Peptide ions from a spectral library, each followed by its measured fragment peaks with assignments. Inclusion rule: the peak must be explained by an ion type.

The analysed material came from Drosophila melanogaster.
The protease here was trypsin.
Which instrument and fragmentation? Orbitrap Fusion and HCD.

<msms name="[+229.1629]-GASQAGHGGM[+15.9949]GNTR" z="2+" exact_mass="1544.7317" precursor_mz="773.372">
<mzs>175.12 230.17 259.14 287.19 330.23 358.23 373.18 417.26 445.26 447.23 476.74 545.32 573.32 616.36 644.31 644.35 701.38 741.37 764.37 764.86 781.37 810.44 838.39 838.43 895.46 909.43 1037.49 1124.51 1195.55 1252.58</mzs>
<intensities>3 5 2 3 3 3 1 2 3 3 2 2 5 1 3 4 4 100 1 1 2 7 3 3 2 3 1 3 2 2</intensities>
<annotation>"y1" "whole tag" "y2-NH3" "b1" "a2" "b2" "y3-NH3" "a3" "b3" "y4" "b9^2+" "a4" "b4" "a5" "y7-CH4SO" "b5" "b6" "precursor-CH4SO^2+" "precursor-H2O^2+" "precursor-NH3^2+" "y8-CH4SO" "a7" "y9-CH4SO" "b7" "b8" "y10-CH4SO" "y11-CH4SO" "y12-CH4SO" "y13-CH4SO" "b12-H2O"</annotation>
</msms>
Estimated probability: 99%

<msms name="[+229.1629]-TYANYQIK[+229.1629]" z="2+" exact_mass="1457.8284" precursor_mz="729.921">
<mzs>136.08 230.17 303.22 331.22 349.15 376.27 406.17 466.29 476.27 489.36 494.28 537.32 565.32 600.39 617.42 651.37 679.36 720.92 721.41 780.48 814.43 842.42 877.50 894.52 942.49 965.56 970.48 1055.57 1083.57 1128.62</mzs>
<intensities>7 100 18 33 5 62 3 11 4 30 27 7 23 7 22 7 41 6 11 17 16 28 3 15 11 15 39 3 13 14</intensities>
<annotation>"immonium Y" "whole tag" "a1" "b1" "YAN internal" "y1" "NYQ internal" "a2" "b2-H2O" "y2" "b2" "a3" "b3" "y3-NH3" "y3" "a4" "b4" "precursor-H2O^2+" "precursor-NH3^2+" "y4" "a5" "b5" "y5-NH3" "y5" "a6" "y6" "b6" "a7" "b7" "y7"</annotation>
</msms>
Estimated probability: 99%

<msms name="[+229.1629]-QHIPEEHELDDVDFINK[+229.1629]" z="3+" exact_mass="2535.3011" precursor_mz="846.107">
<mzs>227.10 230.17 239.11 249.10 267.11 330.23 356.14 358.23 376.27 378.14 396.15 417.74 467.29 473.29 482.26 490.32 493.20 495.22 495.29 550.79 580.38 603.40 608.37 615.31 622.25 671.85 729.36 735.33 750.47 777.87 786.88 834.47 865.50 893.92 935.51 963.51 964.57 1079.59 1194.62 1307.70 1436.74</mzs>
<intensities>6 57 5 8 15 7 14 26 29 4 6 5 13 5 11 50 11 5 75 28 17 23 100 31 13 7 8 7 31 4 20 13 32 9 6 35 14 12 14 10 5</intensities>
<annotation>"PE internal" "whole tag" "EH-CO internal" "EH-H2O internal" "EH internal" "a1" "PEE internal" "b1" "y1" "EEH-H2O internal" "EEH internal" "b5^2+" "a2" "y2-NH3" "b6^2+" "y2" "PEEH internal" "HELD internal" "b2" "b7^2+" "a3" "y3" "b3" "b8^2+" "PEEHE internal" "b9^2+" "b10^2+" "PEEHEL internal" "y4" "b11-H2O^2+" "b11^2+" "b5" "y5" "b13^2+" "a6" "b6" "y6" "y7" "y8" "y9" "y10"</annotation>
</msms>
Estimated probability: 99%